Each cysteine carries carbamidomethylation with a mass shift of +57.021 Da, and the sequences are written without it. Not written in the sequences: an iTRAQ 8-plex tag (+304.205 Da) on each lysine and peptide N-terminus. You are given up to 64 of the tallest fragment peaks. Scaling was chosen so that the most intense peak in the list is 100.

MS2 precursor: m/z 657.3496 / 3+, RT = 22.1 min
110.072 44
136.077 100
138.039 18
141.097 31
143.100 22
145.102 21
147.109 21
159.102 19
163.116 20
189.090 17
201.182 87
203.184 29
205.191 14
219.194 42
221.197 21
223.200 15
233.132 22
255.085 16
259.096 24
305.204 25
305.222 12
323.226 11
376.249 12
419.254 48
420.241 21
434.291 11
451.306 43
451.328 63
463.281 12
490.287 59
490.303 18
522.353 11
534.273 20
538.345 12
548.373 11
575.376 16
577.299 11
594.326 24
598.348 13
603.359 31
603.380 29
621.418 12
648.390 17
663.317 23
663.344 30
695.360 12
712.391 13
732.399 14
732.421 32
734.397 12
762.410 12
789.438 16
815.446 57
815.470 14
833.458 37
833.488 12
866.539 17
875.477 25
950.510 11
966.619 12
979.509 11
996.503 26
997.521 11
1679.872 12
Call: NALETYVYNM[+15.9949]K - 99%
Mods: oxidation on M10 | Elemental formula: C74[13C]14H140N20[15N]2O26S | Explained intensity: 31% | Bonds covered: 8 of 10 | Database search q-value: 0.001 | Order taken from the database: Y6-V7, M10-K11
Peak identities:
ion	m/z
imm Y	136.077
b1	419.254
y1-NH3	434.291
b2	490.287
a3	575.376
y2	598.348
b3	603.380
y3-CH4SO	648.390
y3-NH3	695.360
y3	712.391
b4	732.421
b5-H2O	815.446
b5	833.458
y4	875.477
b6-NH3	979.509

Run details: This one is from Arachis hypogaea. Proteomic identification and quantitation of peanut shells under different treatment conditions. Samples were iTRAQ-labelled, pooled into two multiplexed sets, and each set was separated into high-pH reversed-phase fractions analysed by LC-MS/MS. Recorded for this sample: run type: fraction series; material: shell; extract: high-pH reversed-phase peptide fraction; itraq channels: mixed treatment conditions. The digest was prepared with trypsin. The mass spectrometer was TripleTOF 5600.